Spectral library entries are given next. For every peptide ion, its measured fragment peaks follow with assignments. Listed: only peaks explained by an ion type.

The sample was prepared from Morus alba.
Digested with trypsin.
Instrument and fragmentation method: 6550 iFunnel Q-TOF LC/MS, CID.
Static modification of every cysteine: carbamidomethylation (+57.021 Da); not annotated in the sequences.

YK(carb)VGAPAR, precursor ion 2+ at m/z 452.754
741.447 : 11 (y7+)
570.341 : 68 (y6+)
562.294 : 11 (b5+)
471.269 : 100 (y5+)
434.245 : 19 (b3+)
417.213 : 21 (b3-NH3+)
343.207 : 39 (y3+)
335.173 : 44 (b2+)
318.141 : 44 (b2-NH3+)
70.065 : 10 (immonium P)
Probability correct: 0.85

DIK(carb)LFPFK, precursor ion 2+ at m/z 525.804
822.488 : 14 (y6+)
805.457 : 17 (y6-NH3+)
651.387 : 8 (y5+)
538.303 : 16 (y4+)
513.303 : 6 (b4+)
468.284 : 6 (y7++)
411.744 : 10 (y6++)
400.217 : 18 (b3+)
391.235 : 17 (y3+)
383.190 : 9 (b3-NH3+)
229.121 : 18 (b2+)
201.122 : 100 (a2+)
147.110 : 8 (y1+)
88.040 : 15 (a1+)
86.097 : 26 (immonium L/I)
84.081 : 10 (immonium K-NH3)
Probability correct: 0.90

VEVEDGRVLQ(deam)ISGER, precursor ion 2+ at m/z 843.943
1459.742 : 43 (y13+ M+1)
1458.741 : 40 (y13+)
1359.678 : 48 (y12+)
1126.567 : 11 (b10+)
1115.613 : 25 (y10+)
834.924 : 24 (p-H2O++)
794.396 : 17 (y14++)
730.379 : 18 (y13++ M+1)
729.876 : 13 (y13++)
720.870 : 12 (y13-H2O++)
561.302 : 91 (y5+)
448.211 : 80 (y4+)
361.179 : 17 (y3+)
304.155 : 12 (y2+)
211.105 : 19 (b2-H2O+)
175.116 : 33 (y1+)
73.082 : 23 (immonium V M+1)
72.079 : 100 (immonium V)
Probability correct: 0.95